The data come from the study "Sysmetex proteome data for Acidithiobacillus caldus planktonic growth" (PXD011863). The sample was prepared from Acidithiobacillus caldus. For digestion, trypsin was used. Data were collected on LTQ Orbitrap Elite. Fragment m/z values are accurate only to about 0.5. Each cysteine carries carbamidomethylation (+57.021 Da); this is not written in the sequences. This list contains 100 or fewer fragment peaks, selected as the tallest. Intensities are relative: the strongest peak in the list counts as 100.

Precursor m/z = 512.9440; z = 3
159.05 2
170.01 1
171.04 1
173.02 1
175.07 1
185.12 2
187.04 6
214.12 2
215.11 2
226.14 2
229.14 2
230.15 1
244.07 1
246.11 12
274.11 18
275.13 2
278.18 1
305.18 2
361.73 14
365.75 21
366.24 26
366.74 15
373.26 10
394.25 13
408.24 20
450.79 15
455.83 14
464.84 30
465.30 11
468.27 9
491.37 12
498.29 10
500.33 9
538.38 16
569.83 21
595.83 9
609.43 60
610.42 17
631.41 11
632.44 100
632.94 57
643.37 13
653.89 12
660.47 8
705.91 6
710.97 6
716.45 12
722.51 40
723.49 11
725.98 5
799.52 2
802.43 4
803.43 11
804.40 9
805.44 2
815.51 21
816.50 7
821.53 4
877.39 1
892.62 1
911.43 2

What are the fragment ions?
[(159.05, "immonium W"), (274.11, "b2+"), (305.18, "y5++"), (408.24, "b8++"), (455.83, "b9-H2O++"), (464.84, "b9++"), (491.37, "b10-H2O++"), (500.33, "b10++"), (538.38, "y4+"), (609.43, "y5+"), (610.42, "y5+ iso1"), (632.44, "y12++"), (716.45, "b7+"), (722.51, "y6+"), (723.49, "y6+ iso1"), (815.51, "b8+"), (816.50, "b8+ iso1"), (821.53, "y7+"), (892.62, "y8+")]

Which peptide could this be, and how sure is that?
  SWGRTGAVLAEYVK, probability 0.99

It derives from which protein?
Heterodisulfide reductase subunit C (BAE27_03050, A0A1E7YQ88), residues 217 to 230; number of other genes with the same peptide: 1.